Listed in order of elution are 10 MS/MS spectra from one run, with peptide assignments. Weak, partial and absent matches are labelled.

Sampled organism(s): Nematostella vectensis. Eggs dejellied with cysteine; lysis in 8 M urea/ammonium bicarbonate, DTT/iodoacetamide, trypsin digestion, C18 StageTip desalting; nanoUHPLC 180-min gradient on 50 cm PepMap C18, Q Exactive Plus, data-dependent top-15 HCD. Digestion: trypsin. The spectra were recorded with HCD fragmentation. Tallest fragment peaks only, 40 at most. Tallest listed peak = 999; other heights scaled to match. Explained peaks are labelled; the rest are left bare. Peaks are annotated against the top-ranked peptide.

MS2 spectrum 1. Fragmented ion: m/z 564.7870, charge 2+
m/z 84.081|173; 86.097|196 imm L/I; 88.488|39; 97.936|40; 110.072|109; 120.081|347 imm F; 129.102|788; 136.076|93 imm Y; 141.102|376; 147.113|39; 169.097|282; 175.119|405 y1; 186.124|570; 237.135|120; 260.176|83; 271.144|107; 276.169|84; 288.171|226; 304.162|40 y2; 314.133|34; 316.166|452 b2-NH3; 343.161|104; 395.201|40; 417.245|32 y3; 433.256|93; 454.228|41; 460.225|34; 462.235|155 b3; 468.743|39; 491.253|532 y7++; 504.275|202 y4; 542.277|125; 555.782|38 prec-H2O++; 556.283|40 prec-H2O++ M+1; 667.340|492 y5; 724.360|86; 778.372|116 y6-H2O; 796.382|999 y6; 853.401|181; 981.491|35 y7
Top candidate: FK[+57.0215]EYSIER
ID confidence: 75%
Other candidates: something unlisted (confidence 25%)

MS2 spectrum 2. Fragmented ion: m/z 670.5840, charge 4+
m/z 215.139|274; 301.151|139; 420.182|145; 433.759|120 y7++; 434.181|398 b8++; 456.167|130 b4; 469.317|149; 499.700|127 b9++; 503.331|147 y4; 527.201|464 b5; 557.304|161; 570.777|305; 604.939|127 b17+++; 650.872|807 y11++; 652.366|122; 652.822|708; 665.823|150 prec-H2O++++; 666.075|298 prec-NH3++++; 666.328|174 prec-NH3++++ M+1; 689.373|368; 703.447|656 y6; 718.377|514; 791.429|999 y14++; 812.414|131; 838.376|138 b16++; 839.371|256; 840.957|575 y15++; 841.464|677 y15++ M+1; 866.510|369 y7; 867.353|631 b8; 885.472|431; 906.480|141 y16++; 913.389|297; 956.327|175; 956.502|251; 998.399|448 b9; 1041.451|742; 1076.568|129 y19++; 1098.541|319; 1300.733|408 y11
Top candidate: C[+57.0215]GTHAPGWMVGSHPSLHYSLVTRK as its M+1 isotope
ID confidence: 90%

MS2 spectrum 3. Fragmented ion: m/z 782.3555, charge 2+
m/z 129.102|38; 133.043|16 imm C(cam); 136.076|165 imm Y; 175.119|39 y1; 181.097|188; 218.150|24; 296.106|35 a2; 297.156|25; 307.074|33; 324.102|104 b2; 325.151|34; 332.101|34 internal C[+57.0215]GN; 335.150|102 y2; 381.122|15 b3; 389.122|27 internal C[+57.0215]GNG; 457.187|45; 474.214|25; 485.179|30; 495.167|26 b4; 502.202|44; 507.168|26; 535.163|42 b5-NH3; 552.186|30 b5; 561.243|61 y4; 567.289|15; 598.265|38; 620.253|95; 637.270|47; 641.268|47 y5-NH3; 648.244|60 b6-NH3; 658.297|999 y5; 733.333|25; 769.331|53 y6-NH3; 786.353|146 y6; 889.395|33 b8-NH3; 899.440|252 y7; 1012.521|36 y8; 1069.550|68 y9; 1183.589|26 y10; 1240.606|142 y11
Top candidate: YC[+57.0215]GNGILQPPEC[+57.0215]R
ID confidence: 75%
Other candidates: something unlisted (confidence 25%)

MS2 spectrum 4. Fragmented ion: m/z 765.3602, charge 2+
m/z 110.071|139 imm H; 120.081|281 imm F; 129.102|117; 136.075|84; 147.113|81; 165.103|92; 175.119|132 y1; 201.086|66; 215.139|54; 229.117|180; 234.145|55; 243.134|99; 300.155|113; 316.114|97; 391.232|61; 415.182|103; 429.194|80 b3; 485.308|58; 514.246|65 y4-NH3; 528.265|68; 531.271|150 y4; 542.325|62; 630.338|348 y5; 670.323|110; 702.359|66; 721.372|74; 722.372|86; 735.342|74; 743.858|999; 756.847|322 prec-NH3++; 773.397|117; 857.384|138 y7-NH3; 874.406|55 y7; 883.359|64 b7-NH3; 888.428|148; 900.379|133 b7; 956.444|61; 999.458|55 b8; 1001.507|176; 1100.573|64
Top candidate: FSH[+57.0215]NLEDVPVC[+57.0215]R
ID confidence: 20%
Other candidates: [+57.0215]-FSHNLEDVPVC[+57.0215]R (confidence 15%); something unlisted (confidence 65%)

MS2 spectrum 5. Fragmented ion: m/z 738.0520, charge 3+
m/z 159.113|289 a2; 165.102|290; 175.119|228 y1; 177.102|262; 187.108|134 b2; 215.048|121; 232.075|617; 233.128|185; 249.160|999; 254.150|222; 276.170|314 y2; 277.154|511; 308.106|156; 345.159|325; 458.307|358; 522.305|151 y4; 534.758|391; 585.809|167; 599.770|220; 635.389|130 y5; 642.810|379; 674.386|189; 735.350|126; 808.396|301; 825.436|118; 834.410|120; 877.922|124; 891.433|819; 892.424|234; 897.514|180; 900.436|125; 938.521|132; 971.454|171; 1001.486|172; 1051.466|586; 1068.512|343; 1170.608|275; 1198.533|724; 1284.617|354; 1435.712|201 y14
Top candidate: SVFTNKVPDGC[+57.0215]GGGTVLFVTR as its M+1 isotope
ID confidence: 80%
Other candidates: something unlisted (confidence 20%)

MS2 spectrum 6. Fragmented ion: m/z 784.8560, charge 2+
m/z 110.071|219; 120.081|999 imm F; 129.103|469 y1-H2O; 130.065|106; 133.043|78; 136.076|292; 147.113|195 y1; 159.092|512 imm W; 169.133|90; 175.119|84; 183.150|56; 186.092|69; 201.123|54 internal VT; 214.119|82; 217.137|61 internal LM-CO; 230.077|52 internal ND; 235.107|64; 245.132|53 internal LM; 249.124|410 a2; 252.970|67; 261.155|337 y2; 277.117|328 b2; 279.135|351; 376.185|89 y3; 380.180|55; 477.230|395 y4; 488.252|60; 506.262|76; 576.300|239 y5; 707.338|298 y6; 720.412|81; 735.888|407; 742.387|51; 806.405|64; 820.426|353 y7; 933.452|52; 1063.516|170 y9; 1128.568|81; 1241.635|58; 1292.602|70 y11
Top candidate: FENDGWLMVTDNK
ID confidence: 75%
Other candidates: something unlisted (confidence 25%)

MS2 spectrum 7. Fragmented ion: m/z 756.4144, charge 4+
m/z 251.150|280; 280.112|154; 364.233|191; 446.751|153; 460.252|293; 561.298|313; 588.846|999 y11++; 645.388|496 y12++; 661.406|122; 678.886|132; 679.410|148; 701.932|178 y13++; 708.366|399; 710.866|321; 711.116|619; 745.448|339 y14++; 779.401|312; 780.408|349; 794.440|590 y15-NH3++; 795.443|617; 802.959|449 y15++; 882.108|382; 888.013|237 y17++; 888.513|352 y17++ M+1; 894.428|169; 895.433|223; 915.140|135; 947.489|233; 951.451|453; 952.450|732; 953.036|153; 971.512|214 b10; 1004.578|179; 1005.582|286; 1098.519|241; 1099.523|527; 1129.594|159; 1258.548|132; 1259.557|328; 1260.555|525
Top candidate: KEANASGVTLFEGLDSILPPSRPSGLPLR as its M+1 isotope
ID confidence: 90%

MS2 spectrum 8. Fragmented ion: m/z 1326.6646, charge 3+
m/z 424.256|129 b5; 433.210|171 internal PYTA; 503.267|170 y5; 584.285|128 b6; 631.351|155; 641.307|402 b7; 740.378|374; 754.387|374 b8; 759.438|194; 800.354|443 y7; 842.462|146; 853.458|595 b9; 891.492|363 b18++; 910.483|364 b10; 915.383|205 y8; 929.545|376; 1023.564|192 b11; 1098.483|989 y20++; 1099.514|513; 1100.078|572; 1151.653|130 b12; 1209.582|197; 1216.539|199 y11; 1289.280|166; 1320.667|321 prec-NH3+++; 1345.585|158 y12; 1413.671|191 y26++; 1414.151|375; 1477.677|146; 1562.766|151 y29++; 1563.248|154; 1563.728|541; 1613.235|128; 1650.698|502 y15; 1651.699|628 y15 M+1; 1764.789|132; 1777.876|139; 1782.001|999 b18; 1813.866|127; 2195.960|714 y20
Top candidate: IPAAAC[+57.0215]GIVGLKPTYGLVPYTAISSMETSLDHC[+57.0215]GPMAK as its M+1 isotope
ID confidence: 90%

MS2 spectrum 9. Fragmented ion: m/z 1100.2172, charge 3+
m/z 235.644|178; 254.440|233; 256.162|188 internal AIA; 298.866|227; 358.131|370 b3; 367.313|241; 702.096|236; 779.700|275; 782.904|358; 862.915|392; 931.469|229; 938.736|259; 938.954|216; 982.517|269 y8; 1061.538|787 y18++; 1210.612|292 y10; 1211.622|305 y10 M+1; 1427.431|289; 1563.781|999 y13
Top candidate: NDQMYNLLAIALTLC[+57.0215]PQQLDENVHSQLR as its M+1 isotope
ID confidence: 55%
Other candidates: something unlisted (confidence 45%)

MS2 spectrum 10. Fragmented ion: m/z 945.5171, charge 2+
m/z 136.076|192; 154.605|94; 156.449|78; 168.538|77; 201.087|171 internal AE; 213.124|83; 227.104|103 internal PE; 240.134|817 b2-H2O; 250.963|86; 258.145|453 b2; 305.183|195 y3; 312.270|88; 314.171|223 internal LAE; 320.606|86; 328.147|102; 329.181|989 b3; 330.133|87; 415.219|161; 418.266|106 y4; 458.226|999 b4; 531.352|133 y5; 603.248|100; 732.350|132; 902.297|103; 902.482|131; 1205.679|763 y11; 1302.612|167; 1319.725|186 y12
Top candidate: [+43.0058]-TLAELNPETSLFIIASK
ID confidence: 90%